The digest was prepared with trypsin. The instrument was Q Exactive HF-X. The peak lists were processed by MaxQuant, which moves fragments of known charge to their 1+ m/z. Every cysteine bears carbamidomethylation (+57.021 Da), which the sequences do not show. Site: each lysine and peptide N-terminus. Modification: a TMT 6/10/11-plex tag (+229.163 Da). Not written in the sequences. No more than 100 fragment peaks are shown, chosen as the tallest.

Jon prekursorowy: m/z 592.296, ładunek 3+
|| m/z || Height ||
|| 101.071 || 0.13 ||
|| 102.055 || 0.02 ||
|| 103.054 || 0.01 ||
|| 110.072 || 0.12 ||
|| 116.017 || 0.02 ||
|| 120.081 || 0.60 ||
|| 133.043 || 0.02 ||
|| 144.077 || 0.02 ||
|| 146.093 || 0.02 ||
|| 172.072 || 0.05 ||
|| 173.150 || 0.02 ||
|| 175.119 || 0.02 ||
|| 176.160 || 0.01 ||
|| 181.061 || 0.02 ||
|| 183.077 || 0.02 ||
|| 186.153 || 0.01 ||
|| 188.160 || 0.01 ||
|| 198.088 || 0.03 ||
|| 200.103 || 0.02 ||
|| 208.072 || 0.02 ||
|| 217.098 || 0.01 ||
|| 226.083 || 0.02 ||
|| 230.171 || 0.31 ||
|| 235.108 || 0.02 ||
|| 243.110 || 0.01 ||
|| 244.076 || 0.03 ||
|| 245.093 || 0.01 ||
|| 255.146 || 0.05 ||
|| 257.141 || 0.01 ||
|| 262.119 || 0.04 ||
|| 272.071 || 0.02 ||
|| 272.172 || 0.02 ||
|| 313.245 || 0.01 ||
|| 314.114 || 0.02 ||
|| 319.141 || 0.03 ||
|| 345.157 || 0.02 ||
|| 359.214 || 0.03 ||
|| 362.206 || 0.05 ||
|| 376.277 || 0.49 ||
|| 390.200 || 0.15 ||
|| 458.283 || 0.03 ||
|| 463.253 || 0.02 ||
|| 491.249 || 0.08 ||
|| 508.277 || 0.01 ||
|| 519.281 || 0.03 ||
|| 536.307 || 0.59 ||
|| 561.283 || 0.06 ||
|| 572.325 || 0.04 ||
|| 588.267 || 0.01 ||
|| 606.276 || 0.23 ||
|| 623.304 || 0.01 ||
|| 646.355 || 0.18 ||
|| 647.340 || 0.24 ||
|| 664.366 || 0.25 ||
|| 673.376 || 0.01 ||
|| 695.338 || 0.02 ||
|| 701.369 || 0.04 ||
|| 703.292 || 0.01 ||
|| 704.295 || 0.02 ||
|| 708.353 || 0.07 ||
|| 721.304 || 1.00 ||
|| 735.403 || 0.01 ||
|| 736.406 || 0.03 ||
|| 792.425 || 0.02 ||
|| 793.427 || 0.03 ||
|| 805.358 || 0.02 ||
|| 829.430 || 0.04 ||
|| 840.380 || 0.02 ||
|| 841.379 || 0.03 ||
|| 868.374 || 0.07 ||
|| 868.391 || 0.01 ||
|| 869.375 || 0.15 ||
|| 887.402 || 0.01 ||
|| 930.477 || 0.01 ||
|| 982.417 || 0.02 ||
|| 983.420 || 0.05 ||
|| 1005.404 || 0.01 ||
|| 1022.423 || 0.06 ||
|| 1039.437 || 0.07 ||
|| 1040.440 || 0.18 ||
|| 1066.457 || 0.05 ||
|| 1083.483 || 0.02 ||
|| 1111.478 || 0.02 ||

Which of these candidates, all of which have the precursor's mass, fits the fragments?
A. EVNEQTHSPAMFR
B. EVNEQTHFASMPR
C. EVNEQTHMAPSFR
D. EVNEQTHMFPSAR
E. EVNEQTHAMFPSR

Candidate B, EVNEQTHFASMPR. b and y ions with a match: 8 for A, 10 for B, 8 for C, 8 for D and 8 for E.

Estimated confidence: 99%
Peak identities: y1 at 175.119; y2 at 272.172; y5 at 561.283; y6 at 708.353; b1 at 359.214; b2 at 458.283; b3 at 572.325; b4 at 701.369; b5 at 829.430; b6 at 930.477; y2-NH3 at 255.146; a4 at 673.376; imm. Q at 101.071; imm. E at 102.055; imm. H at 110.072; imm. F at 120.081; whole tag at 230.171